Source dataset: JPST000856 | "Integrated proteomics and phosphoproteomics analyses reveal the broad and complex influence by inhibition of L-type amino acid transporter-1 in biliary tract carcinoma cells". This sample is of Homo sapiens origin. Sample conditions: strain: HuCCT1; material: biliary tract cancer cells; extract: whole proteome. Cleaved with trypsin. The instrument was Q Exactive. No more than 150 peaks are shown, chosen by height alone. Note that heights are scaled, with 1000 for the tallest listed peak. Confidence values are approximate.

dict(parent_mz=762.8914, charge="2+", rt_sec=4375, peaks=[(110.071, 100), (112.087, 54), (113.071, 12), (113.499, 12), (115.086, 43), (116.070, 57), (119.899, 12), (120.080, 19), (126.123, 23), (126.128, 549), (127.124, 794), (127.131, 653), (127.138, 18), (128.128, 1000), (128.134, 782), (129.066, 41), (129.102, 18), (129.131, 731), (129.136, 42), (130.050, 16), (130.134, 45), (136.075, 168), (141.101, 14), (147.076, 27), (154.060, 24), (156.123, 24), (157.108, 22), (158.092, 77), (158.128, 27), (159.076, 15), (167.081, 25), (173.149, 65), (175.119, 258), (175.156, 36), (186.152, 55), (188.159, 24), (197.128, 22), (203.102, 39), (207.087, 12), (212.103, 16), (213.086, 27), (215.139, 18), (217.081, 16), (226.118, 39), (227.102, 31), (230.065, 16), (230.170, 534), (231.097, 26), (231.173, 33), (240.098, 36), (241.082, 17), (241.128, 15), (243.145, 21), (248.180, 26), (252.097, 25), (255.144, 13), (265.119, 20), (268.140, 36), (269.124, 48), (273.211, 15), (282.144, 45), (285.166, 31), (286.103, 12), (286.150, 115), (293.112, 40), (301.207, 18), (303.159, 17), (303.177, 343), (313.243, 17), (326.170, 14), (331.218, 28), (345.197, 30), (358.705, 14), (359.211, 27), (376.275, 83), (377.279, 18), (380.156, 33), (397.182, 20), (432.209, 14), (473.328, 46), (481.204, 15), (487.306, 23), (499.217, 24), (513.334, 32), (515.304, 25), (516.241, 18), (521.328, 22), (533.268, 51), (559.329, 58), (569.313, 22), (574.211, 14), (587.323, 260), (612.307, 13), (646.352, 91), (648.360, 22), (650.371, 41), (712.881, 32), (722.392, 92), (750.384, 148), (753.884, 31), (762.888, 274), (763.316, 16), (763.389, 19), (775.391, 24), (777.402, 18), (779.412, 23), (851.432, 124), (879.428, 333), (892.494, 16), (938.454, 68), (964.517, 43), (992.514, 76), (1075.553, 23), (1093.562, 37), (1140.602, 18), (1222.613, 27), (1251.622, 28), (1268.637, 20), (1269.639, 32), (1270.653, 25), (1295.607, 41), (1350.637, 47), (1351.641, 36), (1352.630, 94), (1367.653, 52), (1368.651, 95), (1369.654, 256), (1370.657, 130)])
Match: (tmt)-EK(succ)YEITEQR (probable, 90%)
PTMs: a TMT 6/10/11-plex tag on the N-terminus and succinylation on K2 | Mass error: +0.8 ppm | Bond coverage: 8 of 8 | Species: Homo sapiens | Measured neutral mass: 1523.768 Da | Stretches of unproven order: none
Fragment annotation: 112.087 is immonium R-NH3 | 126.123 is reporter | 126.128 is reporter | 127.124 is reporter | 127.131 is reporter | 127.138 is reporter | 128.128 is reporter | 128.134 is reporter | 129.131 is reporter | 129.136 is reporter | 130.134 is reporter | 136.075 is immonium Y | 157.108 is y1-H2O | 158.092 is y1-NH3 | 175.119 is y1 | 197.128 is internal-IT-H2O | 203.102 is internal-TE-CO | 213.086 is internal-TE-H2O | 215.139 is internal-IT | 230.170 is whole tag | 231.097 is internal-TE | 231.173 is whole tag iso1 | 265.119 is internal-YE-CO | 285.166 is y2-H2O | 286.150 is y2-NH3 | 293.112 is internal-YE | 303.177 is y2 | 331.218 is a1 | 359.211 is b1 | 516.241 is y4-NH3 | 533.268 is y4 | 559.329 is a2 | 569.313 is b2-H2O | 587.323 is b2 | 646.352 is y5 | 722.392 is a3 | 750.384 is b3 | 753.884 is prec-H2O++ | 762.888 is prec++ | 763.389 is prec++ iso1 | 775.391 is y6 | 851.432 is a4 | 879.428 is b4 | 938.454 is y7 | 964.517 is a5 | 992.514 is b5 | 1075.553 is b6-H2O | 1093.562 is b6 | 1222.613 is b7